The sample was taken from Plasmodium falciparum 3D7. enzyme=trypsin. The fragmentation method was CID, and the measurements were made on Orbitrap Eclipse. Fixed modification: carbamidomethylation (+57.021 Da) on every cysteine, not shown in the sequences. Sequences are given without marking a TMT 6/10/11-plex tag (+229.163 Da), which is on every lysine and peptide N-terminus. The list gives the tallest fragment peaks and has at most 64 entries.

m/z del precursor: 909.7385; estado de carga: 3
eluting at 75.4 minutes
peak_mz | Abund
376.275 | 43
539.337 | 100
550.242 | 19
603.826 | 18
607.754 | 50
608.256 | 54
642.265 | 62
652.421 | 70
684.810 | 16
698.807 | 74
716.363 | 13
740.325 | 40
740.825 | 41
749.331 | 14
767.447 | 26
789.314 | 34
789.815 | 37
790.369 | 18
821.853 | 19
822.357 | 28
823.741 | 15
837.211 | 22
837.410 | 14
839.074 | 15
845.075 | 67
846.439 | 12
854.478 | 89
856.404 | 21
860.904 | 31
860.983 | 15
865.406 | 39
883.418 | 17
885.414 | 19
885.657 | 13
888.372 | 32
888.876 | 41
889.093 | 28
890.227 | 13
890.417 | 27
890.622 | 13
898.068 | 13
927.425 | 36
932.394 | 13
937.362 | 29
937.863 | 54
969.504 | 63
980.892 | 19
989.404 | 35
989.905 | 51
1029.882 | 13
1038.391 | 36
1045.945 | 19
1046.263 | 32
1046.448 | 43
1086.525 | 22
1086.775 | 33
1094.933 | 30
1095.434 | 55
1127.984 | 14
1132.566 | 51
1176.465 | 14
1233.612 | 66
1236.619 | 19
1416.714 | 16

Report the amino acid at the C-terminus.
Lysine (K).

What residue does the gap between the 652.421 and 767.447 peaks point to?
Measured gap 115.026 versus residue mass 115.027: a match to aspartate (D).

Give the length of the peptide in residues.
It contains 19 residues.

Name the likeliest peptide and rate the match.
1) MNNNSHGDDS[Phospho]ITYDSDIYK (confident)

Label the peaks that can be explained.
539.337 y2; 854.478 y5; 698.807 b11-H3PO4(2+); 652.421 y3; 1233.612 y8; 969.504 y6; 642.265 b10-H3PO4(2+); 1095.434 b17(2+) 13C; 608.256 b9(2+) 13C; 937.863 b14(2+) 13C; 1132.566 y7; 989.905 b16-H3PO4(2+) 13C; 607.754 b9(2+); 376.275 y1; 1046.448 b17-H3PO4(2+) 13C; 888.876 b14-H3PO4(2+) 13C; 789.815 b12-H2O(2+) 13C; 927.425 b6; 1038.391 b16(2+); 989.404 b16-H3PO4(2+); 789.314 b12-H2O(2+); 888.372 b14-H3PO4(2+); 1094.933 b17(2+); 937.362 b14(2+); 767.447 y4; 1045.945 b17-H3PO4(2+); 550.242 b8(2+); 790.369 b5; 749.331 b12-H3PO4(2+); 1176.465 b18(2+); 1029.882 b16-NH3(2+)